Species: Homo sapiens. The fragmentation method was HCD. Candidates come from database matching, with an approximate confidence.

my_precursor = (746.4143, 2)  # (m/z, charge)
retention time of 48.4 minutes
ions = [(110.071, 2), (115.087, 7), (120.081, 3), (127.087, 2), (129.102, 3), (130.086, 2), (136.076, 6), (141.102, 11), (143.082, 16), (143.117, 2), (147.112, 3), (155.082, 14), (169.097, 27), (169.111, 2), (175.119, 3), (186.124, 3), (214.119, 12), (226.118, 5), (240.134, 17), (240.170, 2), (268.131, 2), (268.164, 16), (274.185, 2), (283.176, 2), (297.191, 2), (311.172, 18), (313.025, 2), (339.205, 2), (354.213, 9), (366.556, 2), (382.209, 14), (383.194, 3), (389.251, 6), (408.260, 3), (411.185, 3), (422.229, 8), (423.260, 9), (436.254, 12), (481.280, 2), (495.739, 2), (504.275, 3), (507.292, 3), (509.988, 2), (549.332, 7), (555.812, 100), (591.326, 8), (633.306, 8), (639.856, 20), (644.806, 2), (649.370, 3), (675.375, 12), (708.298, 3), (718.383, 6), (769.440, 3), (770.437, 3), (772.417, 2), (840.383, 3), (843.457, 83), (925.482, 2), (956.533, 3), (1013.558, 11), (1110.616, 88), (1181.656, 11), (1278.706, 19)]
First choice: AAAPAPGLPLEDLTR
Confidence in the match: secure
Mods: none
Share of listed intensity explained: 85%
Source protein: PR domain zinc finger protein 1 (PRDM1, O75626)
Protein positions: 711-725
Measured neutral mass: 1490.814 Da
Stretches of unproven order: P9-E11, L13-T14
Ion assignments:
a2	115.087
internal PG-CO	127.087
internal AP-CO	141.102
b2	143.082
internal PG	155.082
internal AP	169.097
y1	175.119
a3	186.124
b3	214.119
internal APG	226.118
internal AAP	240.134
internal PGL	268.164
a4	283.176
b4	311.172
internal APGL	339.205
a5	354.213
b5	382.209
y3	389.251
y7^2+	422.229
internal PAPGL	436.254
y4	504.275
y10^2+	555.812
y11^2+	591.326
y12^2+	639.856
b8	649.370
y13^2+	675.375
y7	843.457
y8	956.533
y9	1013.558
y10	1110.616
y11	1181.656
y12	1278.706